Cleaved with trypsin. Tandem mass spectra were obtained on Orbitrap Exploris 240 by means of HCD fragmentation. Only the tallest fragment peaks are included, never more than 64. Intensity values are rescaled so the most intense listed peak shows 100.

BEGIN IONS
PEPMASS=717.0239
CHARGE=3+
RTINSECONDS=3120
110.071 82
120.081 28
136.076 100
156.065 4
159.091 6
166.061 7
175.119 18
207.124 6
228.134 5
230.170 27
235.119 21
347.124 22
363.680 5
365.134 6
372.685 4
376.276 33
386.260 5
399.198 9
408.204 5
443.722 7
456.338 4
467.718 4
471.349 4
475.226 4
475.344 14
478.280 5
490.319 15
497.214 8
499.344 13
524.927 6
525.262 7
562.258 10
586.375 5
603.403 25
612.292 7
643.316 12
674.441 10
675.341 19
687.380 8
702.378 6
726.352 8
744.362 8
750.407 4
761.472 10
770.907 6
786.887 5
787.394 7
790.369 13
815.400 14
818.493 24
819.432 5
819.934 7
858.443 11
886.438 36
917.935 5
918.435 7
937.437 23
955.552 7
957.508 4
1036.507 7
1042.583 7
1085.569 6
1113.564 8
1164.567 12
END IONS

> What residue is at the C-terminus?
That is arginine (R).

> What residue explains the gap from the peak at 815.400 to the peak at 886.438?
Observed 71.038, residue mass 71.037, matched to alanine (A).

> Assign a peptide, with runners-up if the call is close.
* RGTGGVDTAAVGAVFDISNADR	0.99

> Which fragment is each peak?
120.081 -> immonium F; 175.119 -> y(1); 228.134 -> internal AVG; 363.680 -> b(8)-H2O++; 372.685 -> b(8)++; 399.198 -> b(9)-H2O++; 408.204 -> b(9)++; 443.722 -> b(10)++; 475.226 -> y(4); 562.258 -> y(5); 643.316 -> b(7); 675.341 -> y(6); 726.352 -> b(8)-H2O; 744.362 -> b(8); 790.369 -> y(7); 815.400 -> b(9); 858.443 -> a(10); 886.438 -> b(10); 937.437 -> y(8); 1036.507 -> y(9); 1085.569 -> a(13); 1113.564 -> b(13); 1164.567 -> y(11)

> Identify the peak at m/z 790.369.
Ion: y(7). m/z: 790.369. Corresponds to the last 7 residues (DISNADR), charge 1+.